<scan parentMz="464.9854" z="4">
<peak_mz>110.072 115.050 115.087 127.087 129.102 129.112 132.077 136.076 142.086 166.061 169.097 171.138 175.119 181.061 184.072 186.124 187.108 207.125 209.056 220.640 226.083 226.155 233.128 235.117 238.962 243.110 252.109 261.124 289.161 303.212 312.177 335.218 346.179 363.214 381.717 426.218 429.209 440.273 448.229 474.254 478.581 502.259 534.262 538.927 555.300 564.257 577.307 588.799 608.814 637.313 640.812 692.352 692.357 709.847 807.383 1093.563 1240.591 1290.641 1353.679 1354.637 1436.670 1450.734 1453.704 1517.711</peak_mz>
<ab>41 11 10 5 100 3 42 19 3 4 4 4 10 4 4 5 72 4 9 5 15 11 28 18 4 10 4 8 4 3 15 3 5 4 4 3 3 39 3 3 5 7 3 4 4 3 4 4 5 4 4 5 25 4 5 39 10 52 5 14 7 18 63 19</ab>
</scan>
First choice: DVKPHNVM[Oxidation]IDHDHRK
Reliability: 0.99
Modified residues: oxidation on M8; Monoisotopic mass: 1855.9111 Da; Precursor mass error: +0.7 ppm; Backbone bonds with an ion: 8 of 14
Peaks accounted for: 110.072 immonium H | 129.102 y1-H2O | 129.112 immonium R | 187.108 a2 | 220.640 y3++ | 289.161 b5++ | 303.212 y2 | 346.179 b6++ | 363.214 int(KPH) | 440.273 y3 | 448.229 int(PHNV) | 502.259 y8-CH4SO++ | 534.262 y8++ | 555.300 y4 | 577.307 b5 | 608.814 y10-CH4SO++ | 640.812 y10++ | 692.357 y5 | 807.383 y6 | 1353.679 y11-CH4SO | 1450.734 y12-CH4SO

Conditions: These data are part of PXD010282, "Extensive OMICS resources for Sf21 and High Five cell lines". Organisms in this study: Spodoptera frugiperda and Trichoplusia ni. Conditions of this sample: strain: Sf21; material: cells; extract: tryptic peptides, high pH reversed-phase prefractionated; method: MaxQuant Andromeda peak list, HCD FTMS. Cleavage enzyme: trypsin. The peak lists were processed by MaxQuant, which moves fragments of known charge to their 1+ m/z.